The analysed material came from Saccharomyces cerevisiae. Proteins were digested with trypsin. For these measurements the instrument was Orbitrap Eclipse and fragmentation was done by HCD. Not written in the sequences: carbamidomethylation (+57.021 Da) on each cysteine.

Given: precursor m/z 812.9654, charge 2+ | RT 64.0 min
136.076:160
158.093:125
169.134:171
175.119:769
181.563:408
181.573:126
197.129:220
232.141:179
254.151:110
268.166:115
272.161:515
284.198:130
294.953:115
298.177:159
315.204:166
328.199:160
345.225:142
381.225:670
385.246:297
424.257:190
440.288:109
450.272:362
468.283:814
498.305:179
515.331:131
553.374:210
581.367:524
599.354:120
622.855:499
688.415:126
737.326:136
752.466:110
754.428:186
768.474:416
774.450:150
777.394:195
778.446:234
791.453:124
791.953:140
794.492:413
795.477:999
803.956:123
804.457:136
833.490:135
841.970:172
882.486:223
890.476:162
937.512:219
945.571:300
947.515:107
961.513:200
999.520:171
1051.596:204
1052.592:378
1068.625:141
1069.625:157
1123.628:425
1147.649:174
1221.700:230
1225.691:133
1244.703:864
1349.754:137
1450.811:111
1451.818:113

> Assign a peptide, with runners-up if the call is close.
(pyro)-QIRPPIYSLK(ac)QTR (near certain)

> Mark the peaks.
136.08 Y immonium | 158.09 y1-NH3 | 175.12 y1 | 197.13 a2 | 381.23 b3 | 622.86 y10++ | 688.42 b6 | 774.45 y6 | 803.96 p-H2O++ | 804.46 p-NH3++ | 937.51 y7 | 1051.60 b9 | 1147.65 y9 | 1221.70 b10 | 1244.70 y10 | 1349.75 b11 | 1450.81 b12 | 1451.82 b12 iso1

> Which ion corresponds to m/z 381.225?
m/z 381.225: b3, the first 3 residues (QIR), charge 1+.

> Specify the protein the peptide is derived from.
1,3-beta-glucan synthase component FKS1 (FKS1, P38631), residues 1779 to 1791.

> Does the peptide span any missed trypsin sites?
No, none.